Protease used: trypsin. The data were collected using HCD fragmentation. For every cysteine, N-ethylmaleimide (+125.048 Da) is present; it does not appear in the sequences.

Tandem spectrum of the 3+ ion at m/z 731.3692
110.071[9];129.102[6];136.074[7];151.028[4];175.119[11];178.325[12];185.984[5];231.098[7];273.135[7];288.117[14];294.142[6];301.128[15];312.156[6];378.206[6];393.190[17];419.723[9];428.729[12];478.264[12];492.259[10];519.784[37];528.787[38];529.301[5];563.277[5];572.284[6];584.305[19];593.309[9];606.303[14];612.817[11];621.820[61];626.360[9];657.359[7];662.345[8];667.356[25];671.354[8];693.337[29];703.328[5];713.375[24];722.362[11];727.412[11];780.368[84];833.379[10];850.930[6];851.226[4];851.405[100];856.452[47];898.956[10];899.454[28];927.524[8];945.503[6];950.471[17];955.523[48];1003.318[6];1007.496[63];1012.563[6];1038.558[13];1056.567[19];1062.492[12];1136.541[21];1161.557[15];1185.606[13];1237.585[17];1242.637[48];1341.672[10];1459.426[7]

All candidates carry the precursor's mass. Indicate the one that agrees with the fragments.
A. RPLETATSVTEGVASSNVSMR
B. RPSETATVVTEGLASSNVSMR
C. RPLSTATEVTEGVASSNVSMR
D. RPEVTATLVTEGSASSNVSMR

The answer is C.

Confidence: near certain, 99%
Peak labels: 175.119 [y(1)]; 231.098 [int TE]; 288.117 [int TEG]; 393.190 [y(3)]; 419.723 [b(8)-18^2]; 428.729 [b(8)^2]; 478.264 [b(9)^2]; 492.259 [y(4)]; 519.784 [b(10)-18^2]; 528.787 [b(10)^2]; 584.305 [b(11)-18^2]; 593.309 [b(11)^2]; 606.303 [y(5)]; 612.817 [b(12)-18^2]; 621.820 [b(12)^2]; 626.360 [b(6)]; 662.345 [b(13)-18^2]; 671.354 [b(13)^2]; 693.337 [y(6)]; 727.412 [b(7)]; 780.368 [y(7)]; 850.930 [b(17)^2]; 851.405 [y(8)]; 856.452 [b(8)]; 927.524 [a(9)]; 950.471 [y(9)]; 955.523 [b(9)]; 1007.496 [y(10)]; 1038.558 [b(10)-18]; 1056.567 [b(10)]; 1136.541 [y(11)]; 1185.606 [b(11)]; 1237.585 [y(12)]; 1242.637 [b(12)]